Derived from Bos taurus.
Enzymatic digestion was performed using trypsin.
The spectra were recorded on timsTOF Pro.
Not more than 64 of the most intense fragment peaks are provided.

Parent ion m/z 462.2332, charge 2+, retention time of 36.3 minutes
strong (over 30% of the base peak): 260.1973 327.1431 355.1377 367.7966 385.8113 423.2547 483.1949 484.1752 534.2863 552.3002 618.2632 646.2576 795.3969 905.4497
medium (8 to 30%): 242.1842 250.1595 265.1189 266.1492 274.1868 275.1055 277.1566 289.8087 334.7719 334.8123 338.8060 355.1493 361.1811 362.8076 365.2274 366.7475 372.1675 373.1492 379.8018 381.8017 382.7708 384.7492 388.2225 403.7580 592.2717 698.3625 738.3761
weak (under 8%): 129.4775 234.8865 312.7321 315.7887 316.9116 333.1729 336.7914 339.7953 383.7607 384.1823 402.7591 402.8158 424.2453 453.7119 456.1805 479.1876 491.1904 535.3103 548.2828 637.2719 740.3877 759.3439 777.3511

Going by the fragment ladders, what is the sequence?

In neutral form, the 2+ precursor at m/z 462.2332 has a mass of 922.452 Da.

For the y series, read from the C-terminus and start from water plus a proton (19.018):
y2 260.1973: +241.1795 = tentatively K + L/I, order unknown
y3 423.2547: +163.0574 = Y
y4 552.3002: +129.0455 = E
y5 738.3761: +186.0759 = W
y6 795.3969: +57.0208 = G
The whole peptide (MH+) lies 128.06 above the last y ion, matching Q

Series: b; read from: N-terminus; start: a proton (1.007):
b ion 372.1675: +371.1602 = an open gap
b ion 777.3511: +405.1836 = an open gap
Delta mass, final b ion to full peptide (MH+ minus water): 128.10 = K

b 777.3511 plus y 260.1973 differs from the neutral mass plus two protons by 113.08 = L/I

Spectrum assigned to QGWEYLK (calc. 922.455 Da). The masses do not tell L from I, so that choice is not read from the ladders.

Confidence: secure
Assignments: y2 = 260.1973, y3 = 423.2547, y4 = 552.3002, y5 = 738.3761, y6 = 795.3969, b3 = 372.1675, b6 = 777.3511, y2-H2O = 242.1842, y4-H2O = 534.2863, y5-NH3^2 = 361.1811, b3-NH3 = 355.1377, b4-H2O = 483.1949, b4-NH3 = 484.1752, b5-H2O = 646.2576, b6-H2O = 759.3439, precursor-NH3^2 = 453.7119, internal GWE = 373.1492, internal WEY = 479.1876, internal WEYL = 592.2717